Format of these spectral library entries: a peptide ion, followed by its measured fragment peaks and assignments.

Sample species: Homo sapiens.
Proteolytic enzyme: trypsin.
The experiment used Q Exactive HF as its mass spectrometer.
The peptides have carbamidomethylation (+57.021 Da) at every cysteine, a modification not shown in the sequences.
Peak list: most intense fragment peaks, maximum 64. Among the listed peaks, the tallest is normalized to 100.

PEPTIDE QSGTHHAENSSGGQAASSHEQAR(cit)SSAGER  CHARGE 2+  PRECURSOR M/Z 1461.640
[1440.637, 100%] / [1431.628, 94%] / [1453.130, 87%] [p-NH3(2+)] / [1444.618, 50%] / [1440.138, 40%] /
[606.283, 21%] [y6] / [1431.132, 18%] / [1422.622, 16%] / [1444.123, 14%] / [1452.671, 13%] /
[1454.592, 12%] / [1433.106, 10%] / [1435.615, 8%] / [1441.612, 7%] / [1185.536, 7%] /
[519.252, 5%] [y5] / [648.285, 5%] [b6] / [631.258, 5%] [b6-NH3] / [831.338, 5%] [b8-NH3] / [2274.986, 5%] [y23] /
[962.458, 4%] [y9] / [2256.975, 4%] [y23-H2O] / [1185.031, 4%] / [1446.081, 4%] / [702.296, 4%] [b7-NH3] /
[1413.616, 4%] / [1206.530, 4%] [y24(2+)] / [361.182, 4%] [y3] / [945.393, 4%] / [848.364, 4%] [b8] /
[1354.591, 3%] / [494.199, 3%] [b5-NH3] / [1422.131, 3%] / [511.225, 3%] [b5] / [1433.552, 3%] /
[919.459, 3%] / [719.320, 3%] [b7] / [1943.808, 3%] / [603.260, 3%] / [1402.628, 3%] [y13] /
[1503.624, 3%] [b16-NH3] / [969.419, 3%] / [1091.507, 3%] [y10] / [834.406, 3%] [y8] / [432.219, 2%] [y4] /
[2031.909, 2%] / [963.437, 2%] / [2231.994, 2%] / [2160.942, 2%] / [1359.620, 2%] /
[720.354, 2%] / [1960.848, 2%] / [763.369, 2%] [y7] / [2075.894, 2%] / [1253.563, 2%] /
[1544.691, 2%] [y15] / [1424.591, 2%] / [1198.016, 2%] [y24-NH3(2+)] / [1361.558, 2%] / [493.214, 2%] [b5-H2O] /
[1315.600, 2%] [y12] / [1176.496, 2%] / [1416.617, 2%] / [2032.875, 2%]
Match confidence: probable, 90%

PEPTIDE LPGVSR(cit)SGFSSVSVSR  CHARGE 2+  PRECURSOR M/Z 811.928
[1012.506, 100%] [y10] / [790.426, 99%] / [733.884, 61%] / [755.387, 55%] [y15(2+)] / [746.874, 50%] [y15-NH3(2+)] /
[803.417, 49%] [p-NH3(2+)] / [1256.625, 43%] [y12] / [339.239, 42%] [a4] / [925.474, 38%] [y9] / [254.150, 28%] [PGV internal] /
[568.346, 27%] / [367.234, 26%] [b4] / [268.166, 25%] [b3] / [1239.596, 22%] [y12-NH3] / [721.385, 21%] [y7] /
[455.262, 20%] / [183.149, 19%] [a2] / [1213.617, 19%] / [1412.715, 18%] [y14] / [448.251, 17%] [y4] /
[781.920, 15%] / [211.144, 14%] [b2] / [781.421, 14%] / [155.081, 13%] [PG internal] / [1169.593, 13%] [y11] /
[868.454, 11%] [y8] / [262.151, 11%] [y2] / [1395.687, 10%] [y14-NH3] / [226.155, 10%] / [634.352, 10%] [y6] /
[1369.707, 9%] / [175.119, 9%] [y1] / [454.265, 8%] [b5] / [341.182, 8%] [PGVS internal] / [802.924, 8%] [p-H2O(2+)] /
[202.119, 8%] / [724.878, 7%] [b15(2+)] / [1126.582, 7%] / [794.412, 7%] / [1152.564, 6%] [y11-NH3] /
[323.172, 5%] / [245.124, 5%] [y2-NH3] / [436.256, 5%] [b5-H2O] / [994.500, 4%] [y10-H2O] / [547.320, 4%] [y5] /
[685.358, 4%] / [361.221, 4%] [y3] / [737.870, 4%] / [746.384, 4%] [y15-H2O(2+)] / [772.913, 4%] /
[655.377, 3%] / [1355.687, 3%] [y13] / [426.268, 3%] [a5] / [115.087, 3%] / [594.326, 3%] [b6-NH3] /
[129.102, 3%] / [471.292, 3%] / [481.235, 3%] / [738.381, 3%] [b8-NH3] / [698.384, 3%] [b7] /
[789.415, 3%] / [607.312, 2%] / [244.129, 2%] [GVS internal] / [1338.672, 2%] [y13-NH3]
Match confidence: probable, 90%